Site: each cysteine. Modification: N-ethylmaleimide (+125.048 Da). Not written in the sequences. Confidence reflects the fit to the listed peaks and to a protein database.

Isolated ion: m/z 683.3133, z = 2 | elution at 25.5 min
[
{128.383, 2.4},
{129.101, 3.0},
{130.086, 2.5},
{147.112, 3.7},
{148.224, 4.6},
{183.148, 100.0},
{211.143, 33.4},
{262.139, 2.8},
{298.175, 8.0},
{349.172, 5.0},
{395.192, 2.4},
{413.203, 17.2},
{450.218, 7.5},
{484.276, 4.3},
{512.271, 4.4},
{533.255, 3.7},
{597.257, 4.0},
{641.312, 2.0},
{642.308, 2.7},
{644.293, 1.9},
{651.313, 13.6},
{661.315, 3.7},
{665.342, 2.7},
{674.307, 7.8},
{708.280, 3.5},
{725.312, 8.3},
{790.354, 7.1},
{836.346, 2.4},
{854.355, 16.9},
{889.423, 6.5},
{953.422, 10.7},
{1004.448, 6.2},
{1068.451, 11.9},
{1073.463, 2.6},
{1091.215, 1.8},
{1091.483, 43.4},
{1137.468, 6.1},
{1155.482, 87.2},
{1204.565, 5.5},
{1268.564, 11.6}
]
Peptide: PISDVEQM(ox)TSDK
Estimated probability: 0.99
Alternative assignments: none
Calculated mass: 1364.6130 Da; Intensity explained: 96%; Bond coverage: 11 of 11; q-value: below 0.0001; Measured neutral mass: 1364.612 Da; Stretches of unproven order: none
Peak assignments:
129.10 → y1-H2O
130.09 → y1-NH3
147.11 → y1
183.15 → a2
211.14 → b2
262.14 → y2
298.18 → b3
349.17 → y3
395.19 → b4-H2O
413.20 → b4
450.22 → y4
484.28 → a5
512.27 → b5
533.26 → y5-CH4SO
597.26 → y5
641.31 → b6
651.31 → p-CH4SO^2
661.32 → y6-CH4SO
674.31 → p-H2O^2
708.28 → y6-NH3
725.31 → y6
790.35 → y7-CH4SO
836.35 → y7-H2O
854.36 → y7
889.42 → y8-CH4SO
953.42 → y8
1004.45 → y9-CH4SO
1068.45 → y9
1091.48 → y10-CH4SO
1137.47 → y10-H2O
1155.48 → y10
1204.57 → y11-CH4SO
1268.56 → y11

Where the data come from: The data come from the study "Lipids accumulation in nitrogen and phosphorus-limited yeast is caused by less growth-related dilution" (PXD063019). Species in the dataset: Yarrowia lipolytica and Rhodotorula toruloides. The protease used was trypsin. The spectra were recorded with HCD fragmentation.